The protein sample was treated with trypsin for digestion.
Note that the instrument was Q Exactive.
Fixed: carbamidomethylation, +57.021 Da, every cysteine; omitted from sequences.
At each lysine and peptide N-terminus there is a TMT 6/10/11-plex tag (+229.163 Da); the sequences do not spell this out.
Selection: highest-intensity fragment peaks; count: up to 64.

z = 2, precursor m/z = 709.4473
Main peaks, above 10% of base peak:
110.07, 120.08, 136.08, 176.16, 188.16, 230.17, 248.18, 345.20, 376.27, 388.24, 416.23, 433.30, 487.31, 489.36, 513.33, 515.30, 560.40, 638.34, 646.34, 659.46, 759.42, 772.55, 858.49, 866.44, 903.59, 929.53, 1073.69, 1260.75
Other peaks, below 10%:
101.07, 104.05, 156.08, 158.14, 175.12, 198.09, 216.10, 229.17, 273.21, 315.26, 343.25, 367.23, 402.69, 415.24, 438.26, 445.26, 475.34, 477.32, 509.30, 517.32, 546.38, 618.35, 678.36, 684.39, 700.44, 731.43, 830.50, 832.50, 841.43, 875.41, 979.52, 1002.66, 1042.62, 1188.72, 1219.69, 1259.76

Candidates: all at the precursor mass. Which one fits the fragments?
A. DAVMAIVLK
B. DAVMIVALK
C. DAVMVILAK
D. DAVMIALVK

Answer: B

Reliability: very strong, 99%
Fragment matches: M immonium 104.05, whole tag 230.17, b1+ 345.20, y1+ 376.27, a2+ 388.24, internal AVMI 415.24, b2+ 416.23, a3+ 487.31, y2+ 489.36, b3+ 515.30, y3+ 560.40, a4+ 618.35, b4+ 646.34, y4+ 659.46, parent-H2O++ 700.44, a5+ 731.43, b5+ 759.42, y5+ 772.55, a6+ 830.50, b6+ 858.49, y6+ 903.59, b7+ 929.53, y7+ 1002.66, b8+ 1042.62, y8+ 1073.69